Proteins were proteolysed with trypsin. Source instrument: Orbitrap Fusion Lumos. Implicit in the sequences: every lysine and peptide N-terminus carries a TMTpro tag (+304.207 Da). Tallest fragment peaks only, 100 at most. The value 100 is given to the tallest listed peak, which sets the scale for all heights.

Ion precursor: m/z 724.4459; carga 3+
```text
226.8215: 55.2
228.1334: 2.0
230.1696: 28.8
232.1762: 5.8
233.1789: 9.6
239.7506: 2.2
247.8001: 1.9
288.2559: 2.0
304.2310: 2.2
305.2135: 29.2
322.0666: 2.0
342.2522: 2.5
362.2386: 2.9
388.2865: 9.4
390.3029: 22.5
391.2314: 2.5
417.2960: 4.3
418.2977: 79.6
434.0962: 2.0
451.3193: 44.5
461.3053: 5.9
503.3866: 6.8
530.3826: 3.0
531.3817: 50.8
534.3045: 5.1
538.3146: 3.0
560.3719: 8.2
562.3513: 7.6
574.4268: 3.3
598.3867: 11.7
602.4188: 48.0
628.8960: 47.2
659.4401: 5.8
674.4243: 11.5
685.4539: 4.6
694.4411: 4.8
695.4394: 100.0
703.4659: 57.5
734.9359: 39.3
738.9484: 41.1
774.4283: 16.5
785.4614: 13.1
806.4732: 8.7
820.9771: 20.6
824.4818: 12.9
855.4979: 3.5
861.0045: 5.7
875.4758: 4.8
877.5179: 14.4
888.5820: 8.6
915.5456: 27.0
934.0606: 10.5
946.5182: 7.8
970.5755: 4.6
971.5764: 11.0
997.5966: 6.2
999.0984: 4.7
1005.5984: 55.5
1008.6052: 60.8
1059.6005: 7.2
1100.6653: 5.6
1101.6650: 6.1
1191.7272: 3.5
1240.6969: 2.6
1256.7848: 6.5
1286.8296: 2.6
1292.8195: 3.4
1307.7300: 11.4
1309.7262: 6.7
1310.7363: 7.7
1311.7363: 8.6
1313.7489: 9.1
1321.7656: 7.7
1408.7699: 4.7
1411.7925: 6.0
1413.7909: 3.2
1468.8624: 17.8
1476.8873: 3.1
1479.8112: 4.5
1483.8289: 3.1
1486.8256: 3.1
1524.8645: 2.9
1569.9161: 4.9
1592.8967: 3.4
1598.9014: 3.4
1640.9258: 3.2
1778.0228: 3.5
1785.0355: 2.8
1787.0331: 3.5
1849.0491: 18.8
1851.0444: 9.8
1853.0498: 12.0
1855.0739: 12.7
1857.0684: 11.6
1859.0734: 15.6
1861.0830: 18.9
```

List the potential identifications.
- LIATPDKEPFK 0.99

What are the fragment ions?
intact tag: 305.2135
a1+: 390.3029
b1+: 418.2977
y1+: 451.3193
a2+: 503.3866
b2+: 531.3817
internal-KE: 562.3513
a3+: 574.4268
y2+: 598.3867
b3+: 602.4188
y5++: 628.8960
b7++: 674.4243
b4-H2O+: 685.4539
y3+: 695.4394
b4+: 703.4659
y7++: 734.9359
b8++: 738.9484
internal-PDKE: 774.4283
y8++: 785.4614
y4-H2O+: 806.4732
y9++: 820.9771
y4+: 824.4818
b10++: 861.0045
y10++: 877.5179
b6+: 915.5456
y5+: 1256.7848
y7+: 1468.8624
b8+: 1476.8873
y8+: 1569.9161

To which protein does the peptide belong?
Transcriptional regulator (Bd1163, Q6MNS4), residues 86 to 96.

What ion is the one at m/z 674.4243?
That peak, m/z 674.4243, is b7++: the first 7 residues (LIATPDK), charge 2+.

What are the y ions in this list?
y1, y2, y3, y4, y5, y7, y8, y9 and y10.

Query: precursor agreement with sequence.
The calculated m/z is 724.4467, so the error is -1.1 ppm.